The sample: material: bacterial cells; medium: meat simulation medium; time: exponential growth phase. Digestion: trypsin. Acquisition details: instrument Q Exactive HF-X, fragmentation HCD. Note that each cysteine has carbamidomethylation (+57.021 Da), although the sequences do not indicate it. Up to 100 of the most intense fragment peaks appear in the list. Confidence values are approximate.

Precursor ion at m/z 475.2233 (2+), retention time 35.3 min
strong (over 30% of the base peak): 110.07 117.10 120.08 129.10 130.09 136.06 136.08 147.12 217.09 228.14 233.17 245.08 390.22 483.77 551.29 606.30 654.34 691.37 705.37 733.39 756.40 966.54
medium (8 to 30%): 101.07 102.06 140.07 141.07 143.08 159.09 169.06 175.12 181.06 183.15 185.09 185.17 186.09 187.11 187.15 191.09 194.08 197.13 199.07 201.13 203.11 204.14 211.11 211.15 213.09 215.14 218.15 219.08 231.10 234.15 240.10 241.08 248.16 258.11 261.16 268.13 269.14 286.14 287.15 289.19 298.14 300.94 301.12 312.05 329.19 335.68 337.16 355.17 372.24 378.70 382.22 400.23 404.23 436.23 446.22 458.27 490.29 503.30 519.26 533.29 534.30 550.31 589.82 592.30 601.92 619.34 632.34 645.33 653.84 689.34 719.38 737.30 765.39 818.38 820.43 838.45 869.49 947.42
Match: DEVSEWGK (firm, 99%)
Elemental formula: C41H60N10O16
Calculated monoisotopic mass: 948.4189 Da
Explained intensity: 26%
Bond coverage: 6 of 7
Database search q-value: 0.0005
Order not fixed by the main ion series: D1-E2
Peak labels: 147.12 [y1]; 204.14 [y2]; 390.22 [y3]; 519.26 [y4]; 606.30 [y5]; 705.37 [y6]; 245.08 [b2]; 129.10 [y1-H2O]; 130.09 [y1-NH3]; 187.11 [y2-NH3]; 217.09 [a2]; 102.06 [immonium E]; 159.09 [immonium W]